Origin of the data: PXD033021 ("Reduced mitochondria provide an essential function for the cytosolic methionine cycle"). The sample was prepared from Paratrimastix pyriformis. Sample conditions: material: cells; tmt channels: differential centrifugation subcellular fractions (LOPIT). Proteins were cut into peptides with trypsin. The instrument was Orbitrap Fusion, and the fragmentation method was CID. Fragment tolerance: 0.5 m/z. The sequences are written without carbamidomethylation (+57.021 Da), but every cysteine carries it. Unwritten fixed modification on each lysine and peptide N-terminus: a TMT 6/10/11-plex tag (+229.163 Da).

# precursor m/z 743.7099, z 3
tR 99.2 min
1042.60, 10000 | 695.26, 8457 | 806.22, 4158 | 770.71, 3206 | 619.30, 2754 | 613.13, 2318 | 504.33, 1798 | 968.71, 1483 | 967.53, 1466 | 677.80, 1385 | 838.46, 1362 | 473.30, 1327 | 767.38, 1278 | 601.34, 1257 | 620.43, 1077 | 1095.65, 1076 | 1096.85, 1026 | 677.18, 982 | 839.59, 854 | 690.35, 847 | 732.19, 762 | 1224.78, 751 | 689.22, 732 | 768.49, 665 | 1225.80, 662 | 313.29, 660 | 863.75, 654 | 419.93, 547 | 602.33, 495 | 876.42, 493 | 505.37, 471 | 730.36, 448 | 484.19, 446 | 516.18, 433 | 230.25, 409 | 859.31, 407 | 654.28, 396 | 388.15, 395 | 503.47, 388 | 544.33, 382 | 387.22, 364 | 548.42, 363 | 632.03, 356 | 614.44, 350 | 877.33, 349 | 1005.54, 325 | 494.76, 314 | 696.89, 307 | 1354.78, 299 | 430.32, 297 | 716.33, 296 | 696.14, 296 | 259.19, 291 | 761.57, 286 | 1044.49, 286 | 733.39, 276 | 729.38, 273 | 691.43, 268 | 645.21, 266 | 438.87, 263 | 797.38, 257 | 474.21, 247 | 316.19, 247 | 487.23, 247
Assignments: 504.33 y2, 619.30 y3, 690.35 y4, 876.42 y6, 438.87 y6++, 1005.54 y7, 503.47 y7++, 632.03 y9++, 654.28 b3, 767.38 b4, 838.46 b5, 967.53 b6, 1095.65 b7, 548.42 b7++, 613.13 b8++, 677.80 b9++, 770.71 b11++, 806.22 b12++, 601.34 y3-H2O, 729.38 y5-H2O, 730.36 y5-NH3, 505.37 y2 isotope, 620.43 y3 isotope, 691.43 y4 isotope, 768.49 b4 isotope, 839.59 b5 isotope, 877.33 y6 isotope
Proposed peptides:
* YFNIAEQEQ(deam)EGADKQ	0.98
Elemental formula: C92[13C]8H151N21[15N]2O34 | Error: +3.4 ppm | Intensity explained: 45% | Bond coverage: 10 of 14 | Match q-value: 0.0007 | Taxon: Paratrimastix pyriformis | Neutral mass: 2228.108 Da | Stretches of unproven order: Y1-N3, E10-G11, K14-Q15